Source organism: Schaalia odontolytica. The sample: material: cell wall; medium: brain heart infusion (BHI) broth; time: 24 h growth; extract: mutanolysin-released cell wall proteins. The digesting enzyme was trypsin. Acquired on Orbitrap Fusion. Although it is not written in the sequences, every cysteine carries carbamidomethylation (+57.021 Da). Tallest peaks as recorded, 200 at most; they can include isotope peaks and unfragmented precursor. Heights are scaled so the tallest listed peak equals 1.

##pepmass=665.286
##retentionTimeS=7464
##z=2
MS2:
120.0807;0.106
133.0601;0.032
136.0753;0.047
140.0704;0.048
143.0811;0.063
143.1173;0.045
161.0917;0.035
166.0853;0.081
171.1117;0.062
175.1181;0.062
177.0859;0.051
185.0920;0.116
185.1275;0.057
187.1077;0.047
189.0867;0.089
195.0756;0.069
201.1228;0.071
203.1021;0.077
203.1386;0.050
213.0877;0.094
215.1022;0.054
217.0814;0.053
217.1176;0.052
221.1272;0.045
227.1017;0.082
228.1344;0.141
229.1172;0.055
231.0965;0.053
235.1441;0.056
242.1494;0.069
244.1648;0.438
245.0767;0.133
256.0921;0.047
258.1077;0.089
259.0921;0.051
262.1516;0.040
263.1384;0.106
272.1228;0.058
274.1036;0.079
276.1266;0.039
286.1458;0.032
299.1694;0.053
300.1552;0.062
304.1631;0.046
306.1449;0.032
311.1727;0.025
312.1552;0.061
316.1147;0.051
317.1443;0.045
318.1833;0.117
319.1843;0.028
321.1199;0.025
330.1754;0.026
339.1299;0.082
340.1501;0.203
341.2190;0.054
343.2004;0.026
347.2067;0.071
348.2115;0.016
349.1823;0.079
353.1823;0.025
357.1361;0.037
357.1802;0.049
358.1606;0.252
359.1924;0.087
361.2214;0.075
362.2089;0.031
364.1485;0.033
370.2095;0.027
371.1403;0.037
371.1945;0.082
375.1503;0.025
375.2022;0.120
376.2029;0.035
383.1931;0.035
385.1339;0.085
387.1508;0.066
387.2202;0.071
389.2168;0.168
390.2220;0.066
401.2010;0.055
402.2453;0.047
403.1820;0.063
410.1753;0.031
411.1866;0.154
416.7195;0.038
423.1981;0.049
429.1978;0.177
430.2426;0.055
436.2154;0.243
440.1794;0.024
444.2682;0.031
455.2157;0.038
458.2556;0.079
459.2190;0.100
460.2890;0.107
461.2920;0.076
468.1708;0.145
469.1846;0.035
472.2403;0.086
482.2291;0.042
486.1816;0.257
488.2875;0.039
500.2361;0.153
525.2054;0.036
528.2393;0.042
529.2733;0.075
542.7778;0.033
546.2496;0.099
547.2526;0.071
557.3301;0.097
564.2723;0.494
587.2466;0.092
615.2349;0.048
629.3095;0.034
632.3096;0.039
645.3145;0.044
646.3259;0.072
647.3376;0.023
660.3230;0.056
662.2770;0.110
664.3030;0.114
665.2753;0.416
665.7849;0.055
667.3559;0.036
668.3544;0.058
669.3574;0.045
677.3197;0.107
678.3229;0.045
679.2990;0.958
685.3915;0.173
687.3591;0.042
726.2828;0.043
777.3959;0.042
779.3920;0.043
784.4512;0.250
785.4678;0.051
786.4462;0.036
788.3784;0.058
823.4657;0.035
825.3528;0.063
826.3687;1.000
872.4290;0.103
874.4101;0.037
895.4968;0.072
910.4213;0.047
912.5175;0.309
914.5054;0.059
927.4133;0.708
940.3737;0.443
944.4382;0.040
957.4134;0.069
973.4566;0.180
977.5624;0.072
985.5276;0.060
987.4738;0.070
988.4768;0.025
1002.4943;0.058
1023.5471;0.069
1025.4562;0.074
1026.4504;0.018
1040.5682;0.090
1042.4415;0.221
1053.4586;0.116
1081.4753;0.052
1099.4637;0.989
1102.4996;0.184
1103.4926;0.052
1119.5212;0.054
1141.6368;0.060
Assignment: ETGDTFDQSSSR
Match confidence: 0.90
Next best: n/a
Monoisotopic mass: 1328.5481 Da; Share of listed intensity explained: 38%; Bond coverage: 10 of 11; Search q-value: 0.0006; Organism: Schaalia odontolytica; Measured neutral mass: 1328.557 Da; Residues whose order the peaks leave open: E1-T2
Annotation: y7 (826.3687) | y10 (1099.4637) | y6 (679.2990) | y8 (927.4133) | y5 (564.2723) | precursor^2 (665.2753) | b5-18 (486.1816) | y4 (436.2154) | y9 (1042.4415) | y6^2 (340.1501) | y6-17 (662.2770) | F immonium (120.0807) | b2-18 (213.0877) | int(DT-28) (189.0867) | b4-18 (385.1339) | y3 (349.1823) | int(TGD) (274.1036) | a2 (203.1021) | y1 (175.1181) | int(DT) (217.0814) | b2 (231.0965) | int(TGD-18) (256.0921) | y2 (262.1516) | int(DTF) (364.1485) | int(TGDT) (375.1503)